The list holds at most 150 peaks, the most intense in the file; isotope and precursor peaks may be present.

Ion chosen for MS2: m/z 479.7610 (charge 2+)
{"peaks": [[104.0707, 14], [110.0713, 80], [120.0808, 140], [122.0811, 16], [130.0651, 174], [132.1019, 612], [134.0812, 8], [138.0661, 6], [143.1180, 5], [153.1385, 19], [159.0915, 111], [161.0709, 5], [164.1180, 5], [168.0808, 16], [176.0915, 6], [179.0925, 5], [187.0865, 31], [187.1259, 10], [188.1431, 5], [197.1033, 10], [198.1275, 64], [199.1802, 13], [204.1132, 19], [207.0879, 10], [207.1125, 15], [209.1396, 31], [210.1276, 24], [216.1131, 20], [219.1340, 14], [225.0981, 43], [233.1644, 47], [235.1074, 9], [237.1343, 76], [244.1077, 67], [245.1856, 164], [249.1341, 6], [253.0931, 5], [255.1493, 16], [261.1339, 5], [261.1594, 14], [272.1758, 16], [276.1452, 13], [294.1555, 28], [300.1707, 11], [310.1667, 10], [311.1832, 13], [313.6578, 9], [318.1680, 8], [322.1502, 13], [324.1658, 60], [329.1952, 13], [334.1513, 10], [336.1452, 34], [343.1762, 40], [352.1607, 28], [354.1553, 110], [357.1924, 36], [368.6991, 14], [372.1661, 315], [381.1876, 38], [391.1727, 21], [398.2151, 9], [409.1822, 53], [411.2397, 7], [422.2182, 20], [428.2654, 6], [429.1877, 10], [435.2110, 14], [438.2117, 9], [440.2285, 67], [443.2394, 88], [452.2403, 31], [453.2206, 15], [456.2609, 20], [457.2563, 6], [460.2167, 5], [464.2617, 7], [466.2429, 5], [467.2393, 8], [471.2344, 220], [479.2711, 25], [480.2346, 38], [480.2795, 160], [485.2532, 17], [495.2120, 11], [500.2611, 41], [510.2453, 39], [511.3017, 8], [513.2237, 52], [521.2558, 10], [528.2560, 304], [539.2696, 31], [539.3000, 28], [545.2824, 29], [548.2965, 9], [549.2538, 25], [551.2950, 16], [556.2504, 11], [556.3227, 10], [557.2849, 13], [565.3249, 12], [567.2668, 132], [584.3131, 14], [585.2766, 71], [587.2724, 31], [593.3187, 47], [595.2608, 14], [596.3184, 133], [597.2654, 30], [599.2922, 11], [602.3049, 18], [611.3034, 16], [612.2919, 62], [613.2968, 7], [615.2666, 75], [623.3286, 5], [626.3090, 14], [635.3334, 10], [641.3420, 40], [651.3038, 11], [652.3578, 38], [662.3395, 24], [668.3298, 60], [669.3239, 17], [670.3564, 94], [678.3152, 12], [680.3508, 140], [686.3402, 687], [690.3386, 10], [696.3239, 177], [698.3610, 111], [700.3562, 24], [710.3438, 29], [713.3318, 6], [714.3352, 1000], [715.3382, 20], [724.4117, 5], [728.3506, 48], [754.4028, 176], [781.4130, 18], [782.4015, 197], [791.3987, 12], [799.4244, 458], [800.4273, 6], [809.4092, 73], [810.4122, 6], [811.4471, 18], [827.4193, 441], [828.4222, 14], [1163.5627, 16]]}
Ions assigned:
132.1019: y_1 +L
245.1856: y_2 +L
724.4117: y_6
811.4471: y_7 +S
235.1074: b_2 +FS
372.1661: b_3 +H
471.2344: b_4 +V
528.2560: b_5 +G
714.3352: b_6 +W
827.4193: b_7 +L
354.1553: b_3-H2O
453.2206: b_4-H2O
510.2453: b_5-H2O
696.3239: b_6-H2O
809.4092: b_7-H2O
207.1125: a_2
443.2394: a_4
500.2611: a_5
686.3402: a_6
799.4244: a_7
197.1033: internal SH-CO
207.0879: internal SH-H2O
209.1396: internal HV-CO
216.1131: internal GW-CO
225.0981: internal SH
237.1343: internal HV
244.1077: internal GW
272.1758: internal WL-CO
294.1555: internal HVG
300.1707: internal WL
324.1658: internal SHV
343.1762: internal VGW
357.1924: internal GWL
381.1876: internal SHVG
456.2609: internal VGWL
480.2346: internal HVGW
110.0713: imm H
120.0808: imm F
159.0915: imm W
715.3382: b_6 M+1
800.4273: a_7 M+1
810.4122: b_7-H2O M+1
828.4222: b_7 M+1
Possible sequences: {"FSHVGWLL": "99%"}
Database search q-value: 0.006; From protein: Stearoyl-CoA desaturase (SCD, O00767); Location: 179-186; Species: Homo sapiens; Measured neutral mass: 957.507 Da

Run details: Sample source (organism): Homo sapiens. Sample details: strain: CD4.221 HLA-C*03:03 transfectant; material: B cell line cells; treatment: HIV-1 NL4-3 infection; extract: HLA class I-bound peptides (W6/32 immunoprecipitation). Digestion: none; peptides measured without protease treatment. Instrument = Orbitrap Fusion Lumos.